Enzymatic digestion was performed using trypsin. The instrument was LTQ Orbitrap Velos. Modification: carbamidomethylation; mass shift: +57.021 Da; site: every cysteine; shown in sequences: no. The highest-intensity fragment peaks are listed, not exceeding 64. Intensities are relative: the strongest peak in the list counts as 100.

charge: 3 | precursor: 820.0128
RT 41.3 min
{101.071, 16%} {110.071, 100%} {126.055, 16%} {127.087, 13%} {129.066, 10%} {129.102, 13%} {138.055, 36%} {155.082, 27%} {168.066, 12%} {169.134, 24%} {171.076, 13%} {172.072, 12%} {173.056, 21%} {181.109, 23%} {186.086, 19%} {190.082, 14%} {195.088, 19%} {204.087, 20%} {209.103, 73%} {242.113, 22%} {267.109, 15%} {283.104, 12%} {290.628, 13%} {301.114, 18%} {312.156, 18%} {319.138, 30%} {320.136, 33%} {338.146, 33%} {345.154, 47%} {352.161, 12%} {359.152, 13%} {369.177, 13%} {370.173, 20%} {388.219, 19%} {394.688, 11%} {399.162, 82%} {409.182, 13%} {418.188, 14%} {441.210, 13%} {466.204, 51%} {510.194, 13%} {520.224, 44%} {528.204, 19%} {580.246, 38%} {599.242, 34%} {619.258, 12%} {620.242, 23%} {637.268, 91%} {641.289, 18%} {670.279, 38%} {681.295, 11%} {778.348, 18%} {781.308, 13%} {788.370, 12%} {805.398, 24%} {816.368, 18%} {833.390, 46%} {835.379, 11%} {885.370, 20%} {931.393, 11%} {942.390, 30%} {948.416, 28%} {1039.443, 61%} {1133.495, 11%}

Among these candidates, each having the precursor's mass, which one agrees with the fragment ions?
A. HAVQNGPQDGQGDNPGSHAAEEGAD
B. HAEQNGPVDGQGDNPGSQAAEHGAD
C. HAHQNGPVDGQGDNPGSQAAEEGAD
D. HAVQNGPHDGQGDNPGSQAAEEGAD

HAEQNGPVDGQGDNPGSQAAEHGAD, labeled B.

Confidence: 99%
Peak annotations: 110.071 -> imm H | 637.268 -> b6 | 399.162 -> y4 | 209.103 -> b2 | 1039.443 -> y11 | 466.204 -> b4 | 833.390 -> b8 | 520.224 -> y11(2+) | 580.246 -> b5 | 670.279 -> y7 | 599.242 -> y6 | 338.146 -> b3 | 320.136 -> b3-H2O | 319.138 -> b6(2+) | 942.390 -> y10 | 948.416 -> b9 | 155.082 -> internal-GP | 805.398 -> a8 | 620.242 -> b6-NH3 | 181.109 -> a2 | 242.113 -> internal-PGS | 173.056 -> internal-DG | 885.370 -> y9 | 370.173 -> internal-PGSQ | 528.204 -> y5 | 195.088 -> internal-HG | 186.086 -> internal-GQ | 301.114 -> internal-DGQ | 816.368 -> b8-NH3 | 312.156 -> internal-PVD | 101.071 -> imm Q | 267.109 -> internal-EH | 127.087 -> internal-GP-CO | 290.628 -> b5(2+) | 359.152 -> b7-NH3(2+) | 781.308 -> y8-NH3 | 510.194 -> y5-H2O | 409.182 -> internal-AAEH | 441.210 -> internal-PGSQA | 369.177 -> internal-GPVD | 619.258 -> b6-H2O | 172.072 -> internal-NG | 1133.495 -> b11 | 931.393 -> b9-NH3 | 129.066 -> internal-GA